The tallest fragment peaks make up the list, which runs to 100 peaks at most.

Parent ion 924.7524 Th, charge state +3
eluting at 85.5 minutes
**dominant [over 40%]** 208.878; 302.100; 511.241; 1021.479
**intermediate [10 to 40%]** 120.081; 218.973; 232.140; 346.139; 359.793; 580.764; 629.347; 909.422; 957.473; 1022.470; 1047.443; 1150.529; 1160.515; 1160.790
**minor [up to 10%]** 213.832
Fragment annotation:
y2 +GR: 232.140
y10: 1021.479
y10 2+: 511.241
y11 +E: 1150.529
b9: 1047.443
b10 +L: 1160.515
b10 2+: 580.764
y10-CH4SO: 957.473
immonium F: 120.081
Top candidate: EDDREAPSFLFESVEPGSQM[Oxidation]SSVGR (prob. 0.60); none of these (prob. 0.40)
Measured neutral mass: 2771.235 Da

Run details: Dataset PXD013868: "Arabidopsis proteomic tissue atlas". The sample under study is from Arabidopsis thaliana. The sample: strain: Columbia-0; genotype: wild type. The protease here was trypsin. Peptides were fragmented with HCD and the spectra were recorded on Q Exactive HF.